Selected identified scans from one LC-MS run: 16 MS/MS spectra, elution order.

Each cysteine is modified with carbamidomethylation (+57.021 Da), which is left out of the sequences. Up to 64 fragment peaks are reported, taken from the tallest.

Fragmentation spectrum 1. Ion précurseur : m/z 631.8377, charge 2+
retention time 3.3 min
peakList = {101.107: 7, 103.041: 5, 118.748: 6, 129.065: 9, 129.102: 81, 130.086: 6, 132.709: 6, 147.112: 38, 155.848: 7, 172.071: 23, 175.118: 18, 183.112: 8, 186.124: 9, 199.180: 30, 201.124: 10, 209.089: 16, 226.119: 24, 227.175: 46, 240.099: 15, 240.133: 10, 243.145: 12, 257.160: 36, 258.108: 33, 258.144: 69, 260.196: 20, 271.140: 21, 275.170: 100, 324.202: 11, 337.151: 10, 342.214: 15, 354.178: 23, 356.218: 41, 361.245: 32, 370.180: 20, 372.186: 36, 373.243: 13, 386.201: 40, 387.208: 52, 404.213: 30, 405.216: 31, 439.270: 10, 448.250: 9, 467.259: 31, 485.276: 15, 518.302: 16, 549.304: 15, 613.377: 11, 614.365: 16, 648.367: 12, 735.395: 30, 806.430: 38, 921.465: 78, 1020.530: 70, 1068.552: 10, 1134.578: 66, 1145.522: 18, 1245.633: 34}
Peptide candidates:
  KNVDASVTTTAR, probability 0.99
Assigned peaks: a1 (101.107) | y1 (175.118) | b2-NH3 (226.119) | int. ASV-H2O (240.133) | b2 (243.145) | int. ASV (258.144) | b3-H2O (324.202) | b3 (342.214) | y4 (448.250) | y5 (549.304) | y6 (648.367) | y7 (735.395) | y8 (806.430) | y9 (921.465) | y10 (1020.530) | y11 (1134.578)

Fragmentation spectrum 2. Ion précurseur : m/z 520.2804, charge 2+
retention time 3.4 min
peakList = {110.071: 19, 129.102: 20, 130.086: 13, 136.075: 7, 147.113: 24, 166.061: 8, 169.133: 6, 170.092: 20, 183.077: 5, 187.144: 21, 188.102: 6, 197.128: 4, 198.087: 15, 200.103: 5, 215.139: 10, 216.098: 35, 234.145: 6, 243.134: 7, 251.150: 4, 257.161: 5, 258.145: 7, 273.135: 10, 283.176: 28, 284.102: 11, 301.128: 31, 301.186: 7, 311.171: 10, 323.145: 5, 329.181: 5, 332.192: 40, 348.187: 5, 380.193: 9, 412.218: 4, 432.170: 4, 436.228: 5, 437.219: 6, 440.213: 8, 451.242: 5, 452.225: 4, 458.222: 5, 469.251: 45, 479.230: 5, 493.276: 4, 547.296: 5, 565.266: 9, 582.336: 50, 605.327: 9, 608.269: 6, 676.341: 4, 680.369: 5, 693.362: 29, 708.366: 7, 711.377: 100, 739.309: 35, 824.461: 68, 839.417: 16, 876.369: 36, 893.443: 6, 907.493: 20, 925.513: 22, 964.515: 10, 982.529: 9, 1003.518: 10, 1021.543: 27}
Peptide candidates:
  GGTLELHGQK, probability 0.99
Assigned peaks: Imm-H (110.071) | y1-H2O (129.102) | y1-NH3 (130.086) | y1 (147.113) | int. TL-CO (187.144) | a3 (188.102) | int. TL-H2O (197.128) | b3-H2O (198.087) | int. TL (215.139) | b3 (216.098) | int. LE (243.134) | int. LH (251.150) | y2-H2O (257.161) | y2-NH3 (258.145) | a4 (301.186) | b4-H2O (311.171) | int. HGQ (323.145) | b4 (329.181) | y3 (332.192) | int. ELH (380.193) | int. LHGQ (436.228) | b5-H2O (440.213) | y4-H2O (451.242) | y4-NH3 (452.225) | b5 (458.222) | y4 (469.251) | int. LELH (493.276) | y5 (582.336) | a7 (680.369) | y6-H2O (693.362) | b7 (708.366) | y6 (711.377) | y7 (824.461) | b9 (893.443) | y8-H2O (907.493) | y8 (925.513) | y9-H2O (964.515) | y9 (982.529)

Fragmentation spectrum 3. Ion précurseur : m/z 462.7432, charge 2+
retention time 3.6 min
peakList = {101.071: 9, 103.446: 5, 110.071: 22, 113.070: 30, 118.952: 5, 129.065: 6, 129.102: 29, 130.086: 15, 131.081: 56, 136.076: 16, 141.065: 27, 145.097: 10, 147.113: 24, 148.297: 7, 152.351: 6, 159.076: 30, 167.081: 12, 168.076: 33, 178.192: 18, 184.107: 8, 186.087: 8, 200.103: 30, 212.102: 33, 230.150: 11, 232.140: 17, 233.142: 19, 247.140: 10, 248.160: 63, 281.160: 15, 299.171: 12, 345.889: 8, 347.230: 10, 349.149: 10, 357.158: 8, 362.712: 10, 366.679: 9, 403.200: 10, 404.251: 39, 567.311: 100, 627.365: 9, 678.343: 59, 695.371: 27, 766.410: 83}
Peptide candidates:
  GTAQYGVTK, probability 0.99
Assigned peaks: Imm-Q (101.071) | y1-H2O (129.102) | y1-NH3 (130.086) | a2 (131.081) | Imm-Y (136.076) | b2-H2O (141.065) | y1 (147.113) | b2 (159.076) | int. AQ (200.103) | b3-H2O (212.102) | y2-H2O (230.150) | y2 (248.160) | y3 (347.230) | int. QYG (349.149) | y4 (404.251) | y5 (567.311) | y6-NH3 (678.343) | y6 (695.371) | y7 (766.410)

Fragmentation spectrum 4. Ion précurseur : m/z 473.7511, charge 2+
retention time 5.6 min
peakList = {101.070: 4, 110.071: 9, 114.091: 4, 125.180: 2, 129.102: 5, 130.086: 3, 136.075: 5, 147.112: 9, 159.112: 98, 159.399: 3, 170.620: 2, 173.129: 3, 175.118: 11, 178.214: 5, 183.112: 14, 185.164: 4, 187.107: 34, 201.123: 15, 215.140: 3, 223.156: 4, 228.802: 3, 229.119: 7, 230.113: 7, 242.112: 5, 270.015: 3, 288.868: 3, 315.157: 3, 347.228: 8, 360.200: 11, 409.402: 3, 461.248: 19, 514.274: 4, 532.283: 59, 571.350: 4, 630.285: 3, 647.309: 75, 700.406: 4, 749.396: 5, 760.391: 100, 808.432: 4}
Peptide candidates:
  SVLDATGQR, probability 0.99
Assigned peaks: Imm-Q (101.070) | a2 (159.112) | y1 (175.118) | b2 (187.107) | int. LD-CO (201.123) | int. LD (229.119) | int. ATG (230.113) | y3 (360.200) | y4 (461.248) | y5-H2O (514.274) | y5 (532.283) | y6-NH3 (630.285) | y6 (647.309) | y7 (760.391)

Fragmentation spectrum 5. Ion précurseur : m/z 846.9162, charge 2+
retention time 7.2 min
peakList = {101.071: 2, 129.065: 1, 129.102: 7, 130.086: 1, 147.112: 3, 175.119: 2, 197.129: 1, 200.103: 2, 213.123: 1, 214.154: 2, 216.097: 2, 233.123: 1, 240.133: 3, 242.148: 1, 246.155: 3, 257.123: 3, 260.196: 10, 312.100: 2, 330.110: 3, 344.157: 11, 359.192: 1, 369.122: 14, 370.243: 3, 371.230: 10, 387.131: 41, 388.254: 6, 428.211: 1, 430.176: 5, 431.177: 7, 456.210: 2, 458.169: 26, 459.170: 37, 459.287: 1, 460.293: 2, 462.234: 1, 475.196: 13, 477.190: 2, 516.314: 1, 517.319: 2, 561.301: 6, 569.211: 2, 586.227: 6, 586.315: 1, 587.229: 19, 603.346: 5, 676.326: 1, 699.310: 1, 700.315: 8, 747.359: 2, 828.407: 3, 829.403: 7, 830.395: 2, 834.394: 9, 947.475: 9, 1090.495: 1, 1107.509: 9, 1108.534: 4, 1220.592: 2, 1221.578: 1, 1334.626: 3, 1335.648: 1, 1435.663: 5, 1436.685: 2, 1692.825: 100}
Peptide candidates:
  KETNLCLSADVSEAR, probability 0.90
Assigned peaks: y1 (175.119) | b2-H2O (240.133) | y2 (246.155) | b3 (359.192) | b4-NH3 (456.210) | y4 (462.234) | y5 (561.301) | b5 (586.315) | y6 (676.326) | y7 (747.359) | y8 (834.394) | y9 (947.475) | y10-NH3 (1090.495) | y10 (1107.509) | y11 (1220.592) | y12 (1334.626) | y13 (1435.663) | prec (1692.825)

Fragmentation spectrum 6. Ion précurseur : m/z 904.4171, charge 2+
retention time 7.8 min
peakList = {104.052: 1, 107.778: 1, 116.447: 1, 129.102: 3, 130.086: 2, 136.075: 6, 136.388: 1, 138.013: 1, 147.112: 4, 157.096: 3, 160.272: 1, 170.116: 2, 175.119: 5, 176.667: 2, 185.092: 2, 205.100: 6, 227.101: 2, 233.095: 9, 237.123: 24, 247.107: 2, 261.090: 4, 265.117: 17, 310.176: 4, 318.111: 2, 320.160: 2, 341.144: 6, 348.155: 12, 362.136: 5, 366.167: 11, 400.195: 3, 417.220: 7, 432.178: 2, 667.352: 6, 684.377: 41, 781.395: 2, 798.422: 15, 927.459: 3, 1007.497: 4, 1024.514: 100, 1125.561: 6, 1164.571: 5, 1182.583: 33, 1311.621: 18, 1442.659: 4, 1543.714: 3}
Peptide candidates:
  TYTMEGTPENPGINQR, probability 0.99
Assigned peaks: Imm-M (104.052) | Imm-Y (136.075) | y1 (175.119) | int. TM-CO (205.100) | int. PE (227.101) | int. TM (233.095) | a2 (237.123) | b2-H2O (247.107) | int. ME (261.090) | b2 (265.117) | int. MEG (318.111) | int. PEN (341.144) | b3-H2O (348.155) | int. TME (362.136) | b3 (366.167) | y3-NH3 (400.195) | y3 (417.220) | y6-NH3 (667.352) | y6 (684.377) | y7-NH3 (781.395) | y7 (798.422) | y8 (927.459) | y9 (1024.514) | y10 (1125.561) | y11-H2O (1164.571) | y11 (1182.583) | y12 (1311.621) | y13 (1442.659) | y14 (1543.714)

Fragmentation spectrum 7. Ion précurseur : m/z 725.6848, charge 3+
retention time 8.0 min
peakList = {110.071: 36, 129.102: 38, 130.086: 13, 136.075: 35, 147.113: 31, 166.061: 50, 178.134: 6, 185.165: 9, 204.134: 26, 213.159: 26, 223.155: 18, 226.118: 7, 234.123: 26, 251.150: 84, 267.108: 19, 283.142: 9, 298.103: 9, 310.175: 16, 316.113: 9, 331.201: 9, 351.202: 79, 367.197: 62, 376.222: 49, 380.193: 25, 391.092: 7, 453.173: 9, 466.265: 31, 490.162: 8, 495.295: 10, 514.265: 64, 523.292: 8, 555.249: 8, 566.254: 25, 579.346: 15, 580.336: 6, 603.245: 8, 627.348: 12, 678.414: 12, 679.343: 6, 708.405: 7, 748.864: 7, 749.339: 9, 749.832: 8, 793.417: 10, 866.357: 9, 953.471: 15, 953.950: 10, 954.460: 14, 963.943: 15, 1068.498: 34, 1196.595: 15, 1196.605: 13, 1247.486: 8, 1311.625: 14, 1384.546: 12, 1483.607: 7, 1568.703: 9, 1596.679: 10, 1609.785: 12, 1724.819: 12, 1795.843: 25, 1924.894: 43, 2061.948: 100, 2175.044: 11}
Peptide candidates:
  IHEADINADKDCDVLVGYK, probability 0.99
Assigned peaks: Imm-H (110.071) | y1-H2O (129.102) | y1-NH3 (130.086) | Imm-Y (136.075) | y1 (147.113) | int. VL-CO (185.165) | int. VL (213.159) | a2 (223.155) | b4^2+ (226.118) | b2 (251.150) | int. HE (267.108) | int. EAD-H2O (298.103) | y2 (310.175) | int. EAD (316.113) | y6-NH3^2+ (331.201) | y3 (367.197) | b3 (380.193) | int. DCD (391.092) | int. HEAD (453.173) | y4 (466.265) | int. DCDV (490.162) | b5 (566.254) | y5 (579.346) | y6 (678.414) | b6 (679.343) | y13^2+ (748.864) | y8 (953.471) | y17-H2O^2+ (953.950) | y17-H2O^2+ 13C (954.460) | y9 (1068.498) | y10 (1196.595) | y11 (1311.625) | a14 (1568.703) | b14 (1596.679) | y14 (1609.785) | y15 (1724.819) | y16 (1795.843) | y17 (1924.894) | y18 (2061.948) | prec (2175.044)

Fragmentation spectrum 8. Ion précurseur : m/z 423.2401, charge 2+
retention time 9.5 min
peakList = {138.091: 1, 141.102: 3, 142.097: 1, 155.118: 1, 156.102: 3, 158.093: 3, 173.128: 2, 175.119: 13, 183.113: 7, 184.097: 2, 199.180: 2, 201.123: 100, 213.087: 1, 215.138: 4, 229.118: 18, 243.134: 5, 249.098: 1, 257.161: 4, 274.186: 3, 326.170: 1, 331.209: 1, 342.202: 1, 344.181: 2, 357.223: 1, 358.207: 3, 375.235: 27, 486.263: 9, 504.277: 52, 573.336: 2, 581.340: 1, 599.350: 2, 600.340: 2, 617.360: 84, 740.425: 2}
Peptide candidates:
  DLLETVR, probability 0.98
Assigned peaks: y1-NH3 (158.093) | y1 (175.119) | a2 (201.123) | int. LE-CO (215.138) | b2 (229.118) | int. LE (243.134) | y2-NH3 (257.161) | y2 (274.186) | int. LET-H2O (326.170) | b3 (342.202) | int. LET (344.181) | y3-H2O (357.223) | y3-NH3 (358.207) | y3 (375.235) | y4-H2O (486.263) | y4 (504.277) | y5-H2O (599.350) | y5-NH3 (600.340) | y5 (617.360)

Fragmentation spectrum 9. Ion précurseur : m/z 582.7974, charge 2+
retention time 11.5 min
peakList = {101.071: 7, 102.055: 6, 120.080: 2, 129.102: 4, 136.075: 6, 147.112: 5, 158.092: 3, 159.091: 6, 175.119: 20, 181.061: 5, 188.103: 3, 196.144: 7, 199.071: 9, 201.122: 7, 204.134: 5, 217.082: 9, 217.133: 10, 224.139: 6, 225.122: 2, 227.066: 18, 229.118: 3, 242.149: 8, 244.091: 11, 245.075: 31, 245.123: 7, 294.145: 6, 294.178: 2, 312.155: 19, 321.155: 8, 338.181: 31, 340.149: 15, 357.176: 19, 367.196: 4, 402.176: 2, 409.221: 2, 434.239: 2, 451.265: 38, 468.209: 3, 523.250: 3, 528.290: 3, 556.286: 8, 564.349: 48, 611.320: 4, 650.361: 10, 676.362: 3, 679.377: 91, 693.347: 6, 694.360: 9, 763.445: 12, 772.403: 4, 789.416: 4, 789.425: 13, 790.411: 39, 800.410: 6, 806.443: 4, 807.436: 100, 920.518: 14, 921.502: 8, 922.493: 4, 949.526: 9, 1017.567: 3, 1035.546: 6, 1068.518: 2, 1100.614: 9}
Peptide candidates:
  EDIQDIIYR, probability 0.99
Assigned peaks: Imm-Q (101.071) | a1 (102.055) | Imm-Y (136.075) | y1-NH3 (158.092) | y1 (175.119) | int. DI-CO (201.122) | a2 (217.082) | b2-H2O (227.066) | int. DI (229.118) | int. IQ (242.149) | int. QD (244.091) | b2 (245.075) | y2-NH3 (321.155) | y2 (338.181) | b3-H2O (340.149) | int. DIQ (357.176) | y3-NH3 (434.239) | y3 (451.265) | b4-H2O (468.209) | y4 (564.349) | y5 (679.377) | y6-H2O (789.425) | y6-NH3 (790.411) | y6 (807.436) | y7 (920.518) | y8 (1035.546)

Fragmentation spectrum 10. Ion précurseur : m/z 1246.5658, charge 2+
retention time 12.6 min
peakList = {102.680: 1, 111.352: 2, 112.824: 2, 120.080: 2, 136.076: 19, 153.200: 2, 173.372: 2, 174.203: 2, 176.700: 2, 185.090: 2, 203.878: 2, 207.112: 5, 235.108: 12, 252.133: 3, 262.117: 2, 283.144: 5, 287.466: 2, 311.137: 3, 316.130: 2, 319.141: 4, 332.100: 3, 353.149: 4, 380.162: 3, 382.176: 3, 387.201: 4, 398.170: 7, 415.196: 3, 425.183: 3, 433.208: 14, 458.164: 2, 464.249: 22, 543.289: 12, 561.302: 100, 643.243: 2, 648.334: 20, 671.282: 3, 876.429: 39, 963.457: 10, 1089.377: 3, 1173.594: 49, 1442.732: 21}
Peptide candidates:
  YAYFNGCSSPTAPLSPMSPPGYK, probability 0.90
Assigned peaks: Imm-F (120.080) | Imm-Y (136.076) | int. SP (185.090) | a2 (207.112) | b2 (235.108) | int. PPG (252.133) | int. FN (262.117) | int. YF-CO (283.144) | int. YF (311.137) | int. SPM (316.130) | int. FNG (319.141) | int. NGC (332.100) | b3-H2O (380.162) | int. AYF (382.176) | b3 (398.170) | int. PPGY (415.196) | int. YFN (425.183) | y4 (464.249) | y5 (561.302) | y6 (648.334) | y8 (876.429) | y9 (963.457) | y11 (1173.594) | y14 (1442.732)

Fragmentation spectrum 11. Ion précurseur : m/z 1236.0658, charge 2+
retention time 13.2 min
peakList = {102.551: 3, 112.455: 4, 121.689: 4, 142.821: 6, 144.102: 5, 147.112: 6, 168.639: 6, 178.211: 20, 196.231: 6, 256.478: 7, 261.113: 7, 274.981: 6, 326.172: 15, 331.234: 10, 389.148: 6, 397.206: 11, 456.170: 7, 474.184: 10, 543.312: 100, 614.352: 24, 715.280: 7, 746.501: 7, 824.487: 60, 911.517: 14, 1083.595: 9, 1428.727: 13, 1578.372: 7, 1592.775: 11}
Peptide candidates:
  AGSEECVFYTDETASPLAPDLAK, probability 0.90
Assigned peaks: y1 (147.112) | int. PDL (326.172) | y3 (331.234) | int. ECV (389.148) | int. LAPD (397.206) | b5-H2O (456.170) | b5 (474.184) | y5 (543.312) | y6 (614.352) | b7-H2O (715.280) | y8 (824.487) | y9 (911.517) | y11 (1083.595) | y14 (1428.727)

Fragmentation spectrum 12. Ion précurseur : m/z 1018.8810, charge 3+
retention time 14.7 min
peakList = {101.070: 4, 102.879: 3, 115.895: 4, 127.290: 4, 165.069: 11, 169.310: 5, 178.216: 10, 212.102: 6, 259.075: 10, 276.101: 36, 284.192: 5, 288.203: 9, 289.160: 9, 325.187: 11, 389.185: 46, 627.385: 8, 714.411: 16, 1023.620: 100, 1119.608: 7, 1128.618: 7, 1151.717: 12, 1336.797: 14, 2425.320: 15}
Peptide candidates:
  M[Oxidation]QILQAVQTNELAFDNAKPVISPLELR, probability 0.90
Assigned peaks: Imm-Q (101.070) | b2-CH4SO (212.102) | b2-NH3 (259.075) | b2 (276.101) | y2 (288.203) | b3-CH4SO (325.187) | b3 (389.185) | y5 (627.385) | y6 (714.411) | y9 (1023.620) | y10 (1151.717) | y12 (1336.797) | y22 (2425.320)

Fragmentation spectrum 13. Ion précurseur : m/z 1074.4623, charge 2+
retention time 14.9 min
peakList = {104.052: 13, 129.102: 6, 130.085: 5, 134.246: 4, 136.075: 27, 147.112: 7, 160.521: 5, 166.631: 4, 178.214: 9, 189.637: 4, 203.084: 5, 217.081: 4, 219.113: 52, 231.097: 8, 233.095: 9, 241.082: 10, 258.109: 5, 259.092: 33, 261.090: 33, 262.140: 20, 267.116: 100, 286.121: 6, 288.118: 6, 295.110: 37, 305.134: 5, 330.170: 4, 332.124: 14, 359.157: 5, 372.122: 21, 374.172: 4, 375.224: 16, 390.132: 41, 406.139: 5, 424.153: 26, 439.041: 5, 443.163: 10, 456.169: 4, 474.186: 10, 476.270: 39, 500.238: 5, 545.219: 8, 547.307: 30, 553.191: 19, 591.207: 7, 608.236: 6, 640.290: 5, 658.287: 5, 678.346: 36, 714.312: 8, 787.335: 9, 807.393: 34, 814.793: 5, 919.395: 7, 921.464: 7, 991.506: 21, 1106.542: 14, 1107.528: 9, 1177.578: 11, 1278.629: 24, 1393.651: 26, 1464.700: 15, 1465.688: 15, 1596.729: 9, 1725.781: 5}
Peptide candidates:
  YMEEMADTADAIEMATLDK, probability 0.99
Assigned peaks: Imm-M (104.052) | y1-H2O (129.102) | y1-NH3 (130.085) | Imm-Y (136.075) | y1 (147.112) | int. MA (203.084) | int. DT (217.081) | int. EE-CO (231.097) | int. ME-CO (233.095) | int. EE-H2O (241.082) | int. ADA (258.109) | int. EE (259.092) | int. ME (261.090) | y2 (262.140) | a2 (267.116) | int. ADT (288.118) | b2 (295.110) | int. EMA (332.124) | int. ADTA (359.157) | int. MEE-H2O (372.122) | int. IEM (374.172) | y3 (375.224) | int. MEE (390.132) | b3-H2O (406.139) | b3 (424.153) | y4 (476.270) | y5 (547.307) | b4 (553.191) | y6 (678.346) | y7 (807.393) | y9 (991.506) | y10 (1106.542) | y11 (1177.578) | y12 (1278.629) | y13 (1393.651) | y14 (1464.700)

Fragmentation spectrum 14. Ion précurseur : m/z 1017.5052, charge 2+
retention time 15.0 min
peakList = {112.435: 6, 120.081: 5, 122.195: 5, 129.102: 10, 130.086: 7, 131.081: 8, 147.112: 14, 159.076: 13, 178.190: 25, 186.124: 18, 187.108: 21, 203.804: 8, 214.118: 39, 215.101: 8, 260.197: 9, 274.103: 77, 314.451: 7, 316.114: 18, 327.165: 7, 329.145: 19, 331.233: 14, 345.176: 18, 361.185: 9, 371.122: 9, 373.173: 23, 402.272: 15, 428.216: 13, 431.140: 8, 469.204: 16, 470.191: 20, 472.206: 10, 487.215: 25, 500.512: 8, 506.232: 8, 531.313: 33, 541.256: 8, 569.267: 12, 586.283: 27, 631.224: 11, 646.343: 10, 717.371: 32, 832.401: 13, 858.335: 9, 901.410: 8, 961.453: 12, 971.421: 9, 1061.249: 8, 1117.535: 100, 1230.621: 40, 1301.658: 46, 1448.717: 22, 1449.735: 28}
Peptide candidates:
  SADVNVFAIGVEDADEAALK, probability 0.99
Assigned peaks: Imm-F (120.081) | y1-H2O (129.102) | y1-NH3 (130.086) | a2 (131.081) | y1 (147.112) | b2 (159.076) | int. VN-CO (186.124) | int. DV-CO (187.108) | int. VN (214.118) | int. DV (215.101) | y2 (260.197) | b3 (274.103) | int. EDA (316.114) | int. DVN (329.145) | y3 (331.233) | a4 (345.176) | int. NVF (361.185) | b4 (373.173) | y4 (402.272) | int. DVNV (428.216) | int. EDAD (431.140) | b5-H2O (469.204) | b5-NH3 (470.191) | b5 (487.215) | y5 (531.313) | b6 (586.283) | y6 (646.343) | y7 (717.371) | y8 (832.401) | y9 (961.453) | y11 (1117.535) | y12 (1230.621) | y13 (1301.658) | y14 (1448.717)

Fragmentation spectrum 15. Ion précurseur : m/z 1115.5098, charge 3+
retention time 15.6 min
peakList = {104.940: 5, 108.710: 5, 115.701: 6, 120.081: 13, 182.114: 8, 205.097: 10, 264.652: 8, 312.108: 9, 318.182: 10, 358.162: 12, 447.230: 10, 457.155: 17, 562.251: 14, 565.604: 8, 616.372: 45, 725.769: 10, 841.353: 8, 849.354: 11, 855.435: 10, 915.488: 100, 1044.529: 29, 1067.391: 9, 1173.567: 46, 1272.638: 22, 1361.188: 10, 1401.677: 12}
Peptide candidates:
  FGLEDPEDDICKYDFVEVEEPSDGTILGR, probability 0.90
Assigned peaks: Imm-F (120.081) | b2 (205.097) | b3 (318.182) | int. LED (358.162) | b4 (447.230) | int. DPED (457.155) | b5 (562.251) | y6 (616.372) | b14^2+ (849.354) | y9 (915.488) | y10 (1044.529) | y11 (1173.567) | y12 (1272.638) | y13 (1401.677)

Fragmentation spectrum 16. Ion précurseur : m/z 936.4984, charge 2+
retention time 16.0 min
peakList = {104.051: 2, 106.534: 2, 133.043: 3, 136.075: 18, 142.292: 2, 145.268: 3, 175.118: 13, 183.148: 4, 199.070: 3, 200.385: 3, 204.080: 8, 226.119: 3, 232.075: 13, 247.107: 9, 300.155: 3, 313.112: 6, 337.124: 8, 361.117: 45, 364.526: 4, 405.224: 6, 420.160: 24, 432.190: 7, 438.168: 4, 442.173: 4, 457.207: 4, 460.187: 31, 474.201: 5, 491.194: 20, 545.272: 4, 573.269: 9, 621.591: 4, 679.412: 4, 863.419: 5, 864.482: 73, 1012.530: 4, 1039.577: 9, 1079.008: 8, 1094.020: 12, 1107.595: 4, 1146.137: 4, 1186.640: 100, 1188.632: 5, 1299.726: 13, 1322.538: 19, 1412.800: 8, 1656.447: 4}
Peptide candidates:
  CAEVIIPLLSSVNVSDR, probability 0.90
Assigned peaks: a1 (133.043) | y1 (175.118) | a2 (204.080) | b2 (232.075) | int. AEV (300.155) | b3 (361.117) | a4 (432.190) | b4-H2O (442.173) | b4 (460.187) | a5 (545.272) | b5 (573.269) | y8 (863.419) | y11 (1186.640) | y12 (1299.726) | y13 (1412.800)

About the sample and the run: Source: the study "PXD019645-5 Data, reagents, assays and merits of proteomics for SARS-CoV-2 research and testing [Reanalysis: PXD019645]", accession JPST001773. Proteins were digested with trypsin. Spectra were acquired on Orbitrap Fusion Lumos.